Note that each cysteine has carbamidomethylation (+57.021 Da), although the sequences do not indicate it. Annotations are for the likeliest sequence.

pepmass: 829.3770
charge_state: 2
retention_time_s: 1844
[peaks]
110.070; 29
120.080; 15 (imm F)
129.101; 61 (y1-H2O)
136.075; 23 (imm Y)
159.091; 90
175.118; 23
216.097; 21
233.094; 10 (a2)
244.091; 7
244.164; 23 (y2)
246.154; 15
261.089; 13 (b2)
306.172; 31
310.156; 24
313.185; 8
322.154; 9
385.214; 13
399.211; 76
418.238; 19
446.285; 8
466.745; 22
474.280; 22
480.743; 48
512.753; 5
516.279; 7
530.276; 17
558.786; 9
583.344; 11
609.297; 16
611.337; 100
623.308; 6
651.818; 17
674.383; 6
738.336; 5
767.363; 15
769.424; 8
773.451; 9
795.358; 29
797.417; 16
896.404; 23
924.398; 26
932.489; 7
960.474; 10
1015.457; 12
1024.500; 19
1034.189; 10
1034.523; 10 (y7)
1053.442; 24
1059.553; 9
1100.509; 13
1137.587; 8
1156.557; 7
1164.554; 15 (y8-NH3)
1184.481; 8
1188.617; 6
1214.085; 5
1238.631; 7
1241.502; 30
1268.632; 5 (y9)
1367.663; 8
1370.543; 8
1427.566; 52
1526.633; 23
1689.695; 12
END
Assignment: MEESFSSK[+226.0776]YVPK
Estimated confidence: 0.40

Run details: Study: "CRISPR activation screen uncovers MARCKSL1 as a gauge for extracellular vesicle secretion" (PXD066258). The material is from Homo sapiens. The sample was digested using trypsin. The technique used to fragment the peptides was HCD.